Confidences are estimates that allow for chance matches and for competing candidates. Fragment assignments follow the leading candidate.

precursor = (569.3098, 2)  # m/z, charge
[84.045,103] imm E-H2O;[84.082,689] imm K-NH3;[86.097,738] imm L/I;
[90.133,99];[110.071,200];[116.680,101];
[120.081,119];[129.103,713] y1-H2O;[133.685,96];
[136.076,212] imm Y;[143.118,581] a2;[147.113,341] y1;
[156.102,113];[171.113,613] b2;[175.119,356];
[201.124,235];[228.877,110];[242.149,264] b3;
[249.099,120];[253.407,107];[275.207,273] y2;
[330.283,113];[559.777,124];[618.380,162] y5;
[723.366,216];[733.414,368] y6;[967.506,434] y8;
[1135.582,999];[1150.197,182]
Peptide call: VAAYDTIEKK (very high)
Molecular formula: C51H84N12O17
Theoretical neutral mass: 1136.6077 Da
Precursor mass error: -2.4 ppm
Explained intensity: 63%
Backbone bonds with an ion: 6 of 9
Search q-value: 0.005

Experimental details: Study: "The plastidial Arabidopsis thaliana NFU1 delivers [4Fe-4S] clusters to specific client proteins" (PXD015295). The material is from Arabidopsis thaliana. The peptides result from digestion with trypsin. The peptides were measured on Q Exactive. Multiply charged fragments may be listed at their singly charged m/z, since the data were charge-deconvoluted.